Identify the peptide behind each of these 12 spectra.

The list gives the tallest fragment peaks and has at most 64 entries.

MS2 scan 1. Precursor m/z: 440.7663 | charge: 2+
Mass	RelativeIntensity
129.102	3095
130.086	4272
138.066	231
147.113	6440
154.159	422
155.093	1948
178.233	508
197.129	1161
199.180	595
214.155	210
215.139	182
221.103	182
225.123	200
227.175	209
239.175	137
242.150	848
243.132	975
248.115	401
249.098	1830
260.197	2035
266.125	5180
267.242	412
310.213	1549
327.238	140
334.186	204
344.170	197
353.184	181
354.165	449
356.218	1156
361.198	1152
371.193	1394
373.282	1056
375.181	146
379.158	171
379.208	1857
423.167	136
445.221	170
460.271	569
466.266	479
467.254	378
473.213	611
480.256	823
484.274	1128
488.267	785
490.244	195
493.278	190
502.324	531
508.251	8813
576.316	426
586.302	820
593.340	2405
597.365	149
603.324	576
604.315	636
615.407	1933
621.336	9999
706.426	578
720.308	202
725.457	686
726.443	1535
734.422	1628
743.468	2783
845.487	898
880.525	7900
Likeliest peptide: HQLELIK
Assignment confidence: 0.99
Mass error: +0.3 ppm; Bond coverage: 6 of 6; Measured neutral mass: 879.518 Da
Annotation: 147.113 (y1); 260.197 (y2); 373.282 (y3); 502.324 (y4); 615.407 (y5); 743.468 (y6); 266.125 (b2); 379.208 (b3); 508.251 (b4); 621.336 (b5); 734.422 (b6); 129.102 (y1-H2O); 130.086 (y1-NH3); 725.457 (y6-H2O); 726.443 (y6-NH3); 248.115 (b2-H2O); 249.098 (b2-NH3); 361.198 (b3-H2O); 490.244 (b4-H2O); 603.324 (b5-H2O); 604.315 (b5-NH3); 480.256 (a4); 593.340 (a5); 706.426 (a6); 880.525 (precursor); 199.180 (int. LI-CO); 214.155 (int. QL-CO); 215.139 (int. LE-CO); 225.123 (int. LE-H2O); 227.175 (int. LI); 242.150 (int. QL); 243.132 (int. LE); 353.184 (int. QLE-H2O); 356.218 (int. LEL); 371.193 (int. QLE); 484.274 (int. QLEL)

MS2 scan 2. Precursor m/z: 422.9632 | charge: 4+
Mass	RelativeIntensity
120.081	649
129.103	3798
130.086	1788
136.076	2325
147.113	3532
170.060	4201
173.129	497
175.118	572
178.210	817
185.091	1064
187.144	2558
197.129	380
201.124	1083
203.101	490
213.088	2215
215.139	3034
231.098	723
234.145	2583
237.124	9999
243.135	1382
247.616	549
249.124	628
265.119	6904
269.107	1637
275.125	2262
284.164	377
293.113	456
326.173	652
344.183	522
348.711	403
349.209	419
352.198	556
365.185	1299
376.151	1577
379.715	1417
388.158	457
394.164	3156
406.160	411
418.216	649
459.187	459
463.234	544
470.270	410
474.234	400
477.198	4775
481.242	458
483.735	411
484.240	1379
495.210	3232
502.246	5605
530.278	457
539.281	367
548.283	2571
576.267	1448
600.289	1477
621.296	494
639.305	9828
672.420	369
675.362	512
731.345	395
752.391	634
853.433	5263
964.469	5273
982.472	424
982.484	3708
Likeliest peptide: TYETVLETIHHMSK
Assignment confidence: 0.99
Mass error: -0.2 ppm; Bond coverage: 12 of 13; Measured neutral mass: 1687.824 Da
Annotation: 147.113 (y1); 234.145 (y2); 365.185 (y3); 502.246 (y4); 639.305 (y5); 752.391 (y6); 853.433 (y7); 982.472 (y8); 548.283 (y9(2+)); 265.119 (b2); 394.164 (b3); 495.210 (b4); 129.103 (y1-H2O); 130.086 (y1-NH3); 484.240 (y4-H2O); 621.296 (y5-H2O); 418.216 (y7-H2O(2+)); 964.469 (y8-H2O); 539.281 (y9-H2O(2+)); 376.151 (b3-H2O); 477.198 (b4-H2O); 576.267 (b5-H2O); 237.124 (a2); 173.129 (int. TV-CO); 187.144 (int. TI-CO); 197.129 (int. TI-H2O); 201.124 (int. TV); 203.101 (int. ET-CO); 213.088 (int. ET-H2O); 215.139 (int. TI); 231.098 (int. ET); 243.135 (int. LE); 269.107 (int. HM); 275.125 (int. HH); 293.113 (int. YE); 326.173 (int. LET-H2O); 344.183 (int. LET); 352.198 (int. TIH); 481.242 (int. ETIH); 136.076 (imm Y)

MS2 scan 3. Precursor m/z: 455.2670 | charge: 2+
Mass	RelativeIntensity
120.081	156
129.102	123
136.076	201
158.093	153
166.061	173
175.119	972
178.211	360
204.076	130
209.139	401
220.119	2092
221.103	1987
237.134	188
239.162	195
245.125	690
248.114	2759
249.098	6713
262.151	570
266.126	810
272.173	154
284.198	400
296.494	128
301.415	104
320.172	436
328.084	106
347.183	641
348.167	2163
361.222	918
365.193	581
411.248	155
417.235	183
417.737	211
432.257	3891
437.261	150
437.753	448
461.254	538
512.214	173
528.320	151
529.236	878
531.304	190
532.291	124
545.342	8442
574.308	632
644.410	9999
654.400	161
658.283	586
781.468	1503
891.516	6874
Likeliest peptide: QHVLAVSR
Assignment confidence: 0.99
Mass error: +0.3 ppm; Bond coverage: 7 of 7; Measured neutral mass: 908.519 Da
Annotation: 175.119 (y1); 262.151 (y2); 361.222 (y3); 432.257 (y4); 545.342 (y5); 644.410 (y6); 781.468 (y7); 266.126 (b2); 365.193 (b3); 158.093 (y1-NH3); 245.125 (y2-NH3); 528.320 (y5-NH3); 248.114 (b2-H2O); 249.098 (b2-NH3); 347.183 (b3-H2O); 348.167 (b3-NH3); 461.254 (b4-NH3); 531.304 (b5-H2O); 532.291 (b5-NH3); 209.139 (int. HV-CO); 237.134 (int. HV); 284.198 (int. VLA)

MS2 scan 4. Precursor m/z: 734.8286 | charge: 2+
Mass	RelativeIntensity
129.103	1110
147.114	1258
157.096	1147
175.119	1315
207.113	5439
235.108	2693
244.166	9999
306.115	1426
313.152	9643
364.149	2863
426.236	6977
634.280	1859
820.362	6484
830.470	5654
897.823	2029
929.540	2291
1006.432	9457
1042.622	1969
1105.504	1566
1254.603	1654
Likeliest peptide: SFEVWWDEQSR
Assignment confidence: 0.99
Mass error: +0.5 ppm; Bond coverage: 6 of 10; Measured neutral mass: 1467.643 Da
Annotation: 175.119 (y1); 634.280 (y5); 820.362 (y6); 1006.432 (y7); 1105.504 (y8); 235.108 (b2); 364.149 (b3); 207.113 (a2)

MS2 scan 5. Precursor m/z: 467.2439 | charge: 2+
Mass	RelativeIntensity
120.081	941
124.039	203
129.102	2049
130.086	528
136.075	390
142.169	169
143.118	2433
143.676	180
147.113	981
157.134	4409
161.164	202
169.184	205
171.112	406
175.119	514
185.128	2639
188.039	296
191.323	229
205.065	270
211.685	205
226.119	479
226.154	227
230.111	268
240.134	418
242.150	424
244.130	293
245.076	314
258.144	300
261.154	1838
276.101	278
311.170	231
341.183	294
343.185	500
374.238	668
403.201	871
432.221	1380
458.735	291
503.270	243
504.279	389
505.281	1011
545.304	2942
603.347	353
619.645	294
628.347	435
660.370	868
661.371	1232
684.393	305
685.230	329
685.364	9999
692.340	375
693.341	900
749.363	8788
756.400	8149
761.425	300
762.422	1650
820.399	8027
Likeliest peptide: IAGM(+15.99)LQER
Assignment confidence: 0.99
Mass error: -1.8 ppm; Bond coverage: 6 of 7; From protein: Ankyrin repeat and LEM domain-containing protein 2-like (LOC113499885, A0A7E5W6Y9); Organism: Trichoplusia ni; Measured neutral mass: 932.473 Da
Annotation: 175.119 (y1); 432.221 (y3); 545.304 (y4); 692.340 (y5); 749.363 (y6); 820.399 (y7); 185.128 (b2); 242.150 (b3); 628.347 (y5-CH4SO); 685.364 (y6-CH4SO); 756.400 (y7-CH4SO); 157.134 (a2); 458.735 (precursor-NH3(2+)); 205.065 (int. GM(+15.99)); 276.101 (int. AGM(+15.99))

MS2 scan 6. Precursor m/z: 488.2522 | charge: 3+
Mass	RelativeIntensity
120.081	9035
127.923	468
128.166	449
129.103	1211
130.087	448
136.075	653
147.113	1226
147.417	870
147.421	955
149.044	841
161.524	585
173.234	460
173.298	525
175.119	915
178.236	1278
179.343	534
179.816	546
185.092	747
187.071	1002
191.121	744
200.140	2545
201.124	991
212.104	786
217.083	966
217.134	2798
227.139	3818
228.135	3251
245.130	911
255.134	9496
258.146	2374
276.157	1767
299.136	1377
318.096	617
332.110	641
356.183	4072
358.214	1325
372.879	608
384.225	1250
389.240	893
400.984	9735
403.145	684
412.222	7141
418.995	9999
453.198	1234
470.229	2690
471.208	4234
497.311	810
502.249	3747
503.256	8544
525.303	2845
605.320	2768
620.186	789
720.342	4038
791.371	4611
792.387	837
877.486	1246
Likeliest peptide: SPNIIFADTDLEK
Assignment confidence: 0.99
Mass error: -0.2 ppm; Bond coverage: 10 of 12; From protein: aldehyde dehydrogenase (NAD(+)) (LOC113503573, A0A7E5WMP6); Organism: Trichoplusia ni; Measured neutral mass: 1461.735 Da
Annotation: 147.113 (y1); 276.157 (y2); 389.240 (y3); 605.320 (y5); 720.342 (y6); 791.371 (y7); 185.092 (b2); 299.136 (b3); 412.222 (b4); 525.303 (b5); 129.103 (y1-H2O); 130.087 (y1-NH3); 258.146 (y2-H2O); 384.225 (a4); 497.311 (a5); 332.110 (int. DTD); 403.145 (int. ADTD); 120.081 (imm F)

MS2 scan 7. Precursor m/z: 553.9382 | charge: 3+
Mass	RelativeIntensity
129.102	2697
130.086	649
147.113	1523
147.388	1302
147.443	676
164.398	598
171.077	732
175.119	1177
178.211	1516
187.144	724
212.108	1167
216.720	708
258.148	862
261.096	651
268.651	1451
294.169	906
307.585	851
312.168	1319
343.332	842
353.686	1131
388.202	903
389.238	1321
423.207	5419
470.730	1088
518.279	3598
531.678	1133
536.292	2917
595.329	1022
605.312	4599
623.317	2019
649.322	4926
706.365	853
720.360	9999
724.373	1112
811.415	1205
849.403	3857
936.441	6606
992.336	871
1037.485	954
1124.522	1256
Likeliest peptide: RHELSTSEAMELEK
Assignment confidence: 0.99
Mass error: -0.4 ppm; Bond coverage: 11 of 13; From protein: Nucleoprotein TPR (LOC113495827, A0A7E5VQQ7); Organism: Trichoplusia ni; Measured neutral mass: 1658.793 Da
Annotation: 147.113 (y1); 389.238 (y3); 518.279 (y4); 649.322 (y5); 720.360 (y6); 849.403 (y7); 936.441 (y8); 1037.485 (y9); 1124.522 (y10); 294.169 (b2); 423.207 (b3); 212.108 (b3(2+)); 536.292 (b4); 268.651 (b4(2+)); 623.317 (b5); 312.168 (b5(2+)); 724.373 (b6); 811.415 (b7); 470.730 (b8(2+)); 129.102 (y1-H2O); 130.086 (y1-NH3); 258.148 (y2-H2O); 605.312 (b5-H2O); 706.365 (b6-H2O); 353.686 (b6-H2O(2+)); 595.329 (a5)

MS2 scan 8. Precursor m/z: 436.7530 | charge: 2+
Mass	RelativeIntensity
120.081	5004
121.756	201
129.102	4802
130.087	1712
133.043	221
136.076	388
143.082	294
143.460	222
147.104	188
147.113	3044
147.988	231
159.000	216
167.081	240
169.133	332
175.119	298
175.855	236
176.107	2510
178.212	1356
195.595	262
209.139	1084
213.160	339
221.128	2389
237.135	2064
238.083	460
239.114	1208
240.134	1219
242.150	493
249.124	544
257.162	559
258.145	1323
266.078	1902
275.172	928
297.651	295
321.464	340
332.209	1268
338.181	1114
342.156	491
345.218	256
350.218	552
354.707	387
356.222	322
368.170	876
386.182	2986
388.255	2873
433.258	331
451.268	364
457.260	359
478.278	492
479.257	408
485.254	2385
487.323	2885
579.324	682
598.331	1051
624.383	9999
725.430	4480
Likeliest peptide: FTHVLQK
Assignment confidence: 0.99
Mass error: -0.2 ppm; Bond coverage: 6 of 6; Measured neutral mass: 871.491 Da
Annotation: 147.113 (y1); 275.172 (y2); 388.255 (y3); 487.323 (y4); 624.383 (y5); 725.430 (y6); 249.124 (b2); 386.182 (b3); 485.254 (b4); 598.331 (b5); 129.102 (y1-H2O); 130.087 (y1-NH3); 257.162 (y2-H2O); 258.145 (y2-NH3); 354.707 (y6-NH3(2+)); 368.170 (b3-H2O); 221.128 (a2); 209.139 (int. HV-CO); 213.160 (int. VL); 237.135 (int. HV); 239.114 (int. TH); 242.150 (int. LQ); 338.181 (int. THV); 350.218 (int. HVL); 451.268 (int. THVL); 478.278 (int. HVLQ); 120.081 (imm F)

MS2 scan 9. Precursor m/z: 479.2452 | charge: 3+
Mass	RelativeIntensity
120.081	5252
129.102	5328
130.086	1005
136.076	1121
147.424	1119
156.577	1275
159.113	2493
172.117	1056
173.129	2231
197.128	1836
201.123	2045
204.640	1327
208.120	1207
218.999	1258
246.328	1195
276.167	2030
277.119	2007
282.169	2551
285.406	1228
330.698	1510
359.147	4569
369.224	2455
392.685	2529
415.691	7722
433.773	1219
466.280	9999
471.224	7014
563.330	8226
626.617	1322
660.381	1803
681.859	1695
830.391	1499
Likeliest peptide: ELFEQEPPPPPR
Assignment confidence: 0.90
Mass error: -0.4 ppm; Bond coverage: 4 of 11; Measured neutral mass: 1434.714 Da
Annotation: 369.224 (y3); 466.280 (y4); 563.330 (y5); 282.169 (y5(2+)); 660.381 (y6); 330.698 (y6(2+)); 120.081 (imm F)

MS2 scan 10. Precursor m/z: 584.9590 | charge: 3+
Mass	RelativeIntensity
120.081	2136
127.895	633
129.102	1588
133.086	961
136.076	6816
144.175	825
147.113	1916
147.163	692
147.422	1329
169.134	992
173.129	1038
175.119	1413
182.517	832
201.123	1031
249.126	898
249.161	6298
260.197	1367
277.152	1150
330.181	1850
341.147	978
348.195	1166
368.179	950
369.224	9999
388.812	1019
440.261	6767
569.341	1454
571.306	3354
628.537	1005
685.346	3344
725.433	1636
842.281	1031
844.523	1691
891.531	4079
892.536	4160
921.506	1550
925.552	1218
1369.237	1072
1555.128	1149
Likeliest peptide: FTVIVTEDYNMAPPR
Assignment confidence: 0.99
Mass error: -0.0 ppm; Bond coverage: 7 of 14; From protein: E2 NEDD8-conjugating enzyme (LOC113501517, A0A7E5WCW8); Organism: Trichoplusia ni; Measured neutral mass: 1751.855 Da
Annotation: 175.119 (y1); 369.224 (y3); 440.261 (y4); 571.306 (y5); 685.346 (y6); 249.126 (b2); 348.195 (b3); 330.181 (b3-H2O); 173.129 (int. TV-CO); 201.123 (int. TV); 120.081 (imm F); 136.076 (imm Y)

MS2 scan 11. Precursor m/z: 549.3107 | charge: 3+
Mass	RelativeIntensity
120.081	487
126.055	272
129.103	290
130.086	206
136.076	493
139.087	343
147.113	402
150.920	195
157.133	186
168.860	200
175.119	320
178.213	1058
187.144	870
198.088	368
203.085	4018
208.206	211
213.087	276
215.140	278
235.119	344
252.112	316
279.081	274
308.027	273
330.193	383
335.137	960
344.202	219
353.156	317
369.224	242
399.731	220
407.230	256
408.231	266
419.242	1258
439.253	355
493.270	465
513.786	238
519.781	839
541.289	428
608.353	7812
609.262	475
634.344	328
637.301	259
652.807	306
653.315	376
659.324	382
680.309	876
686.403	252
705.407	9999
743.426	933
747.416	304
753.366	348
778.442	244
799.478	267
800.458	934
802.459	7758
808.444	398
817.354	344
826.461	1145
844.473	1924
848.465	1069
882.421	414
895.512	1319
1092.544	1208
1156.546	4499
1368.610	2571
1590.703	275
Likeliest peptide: HPLAPLGGTPPPAAPPR
Assignment confidence: 0.99
Mass error: +0.2 ppm; Bond coverage: 9 of 16; From protein: Protein transport protein sec16 (LOC113494061, A0A7E5VI51); Organism: Trichoplusia ni; Measured neutral mass: 1644.910 Da
Annotation: 175.119 (y1); 369.224 (y3); 608.353 (y6); 705.407 (y7); 802.459 (y8); 235.119 (b2); 419.242 (b4); 686.403 (b7); 743.426 (b8); 844.473 (b9); 330.193 (b3-H2O); 826.461 (b9-H2O)

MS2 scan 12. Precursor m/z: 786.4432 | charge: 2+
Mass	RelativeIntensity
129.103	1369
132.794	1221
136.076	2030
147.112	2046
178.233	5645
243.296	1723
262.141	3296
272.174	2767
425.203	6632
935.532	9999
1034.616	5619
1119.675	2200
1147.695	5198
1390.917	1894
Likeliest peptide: RPLAPVVSDVIYDK
Assignment confidence: 0.90
Mass error: -0.0 ppm; Bond coverage: 5 of 13; Measured neutral mass: 1570.872 Da
Annotation: 147.112 (y1); 262.141 (y2); 425.203 (y3); 935.532 (b9); 1034.616 (b10); 1147.695 (b11); 129.103 (y1-H2O); 136.076 (imm Y)

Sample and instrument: The study's record names Spodoptera frugiperda and Trichoplusia ni. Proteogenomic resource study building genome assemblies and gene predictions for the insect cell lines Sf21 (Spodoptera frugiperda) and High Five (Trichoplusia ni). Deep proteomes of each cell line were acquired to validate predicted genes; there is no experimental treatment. The protease used was trypsin. Fragment m/z values are singly charged equivalents where a charge could be assigned, and as recorded otherwise.